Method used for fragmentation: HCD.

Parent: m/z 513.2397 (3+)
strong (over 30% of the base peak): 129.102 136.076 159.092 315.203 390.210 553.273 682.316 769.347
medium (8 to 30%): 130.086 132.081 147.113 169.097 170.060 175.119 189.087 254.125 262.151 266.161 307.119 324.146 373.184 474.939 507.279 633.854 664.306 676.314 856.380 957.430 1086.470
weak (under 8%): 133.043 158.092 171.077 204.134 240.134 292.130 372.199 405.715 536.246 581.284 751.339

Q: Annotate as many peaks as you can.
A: 136.076 imm(Y) | 158.092 y1-17 | 159.092 imm(W) | 171.077 int TS-18 | 175.119 y1 | 189.087 int TS | 262.151 y2 | 266.161 int HK | 292.130 int YQ | 324.146 b2 | 372.199 y3-18 | 373.184 y3-17 | 390.210 y3 | 536.246 y4-17 | 553.273 y4 | 581.284 b4 | 664.306 y5-18 | 676.314 y11^2 | 682.316 y5 | 957.430 y8 | 1086.470 y9

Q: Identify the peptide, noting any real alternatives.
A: WHKETSSEYQSR [99%]

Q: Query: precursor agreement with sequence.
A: Error in ppm: +1.0 (calculated m/z 513.2392).

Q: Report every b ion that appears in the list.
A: b2 and b4.

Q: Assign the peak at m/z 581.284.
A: m/z 581.284, ion b4, the first 4 residues (WHKE), charge 1+.